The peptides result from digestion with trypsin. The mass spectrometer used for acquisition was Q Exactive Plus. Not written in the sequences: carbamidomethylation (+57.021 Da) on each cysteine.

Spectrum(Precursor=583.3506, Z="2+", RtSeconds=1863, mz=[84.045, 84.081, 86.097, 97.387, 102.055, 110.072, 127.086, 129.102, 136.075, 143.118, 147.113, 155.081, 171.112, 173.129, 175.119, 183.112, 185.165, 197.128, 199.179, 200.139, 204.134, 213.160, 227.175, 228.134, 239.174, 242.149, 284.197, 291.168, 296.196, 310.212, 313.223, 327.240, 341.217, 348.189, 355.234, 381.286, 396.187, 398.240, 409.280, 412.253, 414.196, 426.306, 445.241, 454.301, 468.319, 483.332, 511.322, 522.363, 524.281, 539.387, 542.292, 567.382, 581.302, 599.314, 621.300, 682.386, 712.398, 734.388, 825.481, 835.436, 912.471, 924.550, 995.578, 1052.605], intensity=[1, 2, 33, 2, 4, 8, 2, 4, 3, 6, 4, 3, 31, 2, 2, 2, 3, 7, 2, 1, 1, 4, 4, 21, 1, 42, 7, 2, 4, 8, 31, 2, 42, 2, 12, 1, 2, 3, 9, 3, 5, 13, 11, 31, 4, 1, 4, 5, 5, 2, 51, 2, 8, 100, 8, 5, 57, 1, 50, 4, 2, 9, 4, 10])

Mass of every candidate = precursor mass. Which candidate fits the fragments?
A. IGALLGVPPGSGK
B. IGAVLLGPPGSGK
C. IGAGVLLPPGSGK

B, that is, IGAVLLGPPGSGK.

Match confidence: confident
Matched peaks: 147.113 (y1); 204.134 (y2); 291.168 (y3); 348.189 (y4); 445.241 (y5); 542.292 (y6); 599.314 (y7); 712.398 (y8); 825.481 (y9); 924.550 (y10); 995.578 (y11); 1052.605 (y12); 171.112 (b2); 242.149 (b3); 341.217 (b4); 454.301 (b5); 567.382 (b6); 129.102 (y1-H2O); 524.281 (y6-H2O); 581.302 (y7-H2O); 143.118 (a2); 313.223 (a4); 426.306 (a5); 539.387 (a6); 127.086 (internal-GP-CO); 155.081 (internal-GP); 185.165 (internal-VL-CO); 199.179 (internal-LL-CO); 213.160 (internal-VL); 227.175 (internal-LL); 228.134 (internal-GAV); 284.197 (internal-AVL); 396.187 (internal-PPGSG); 84.081 (imm. K-NH3); 86.097 (imm. L/I)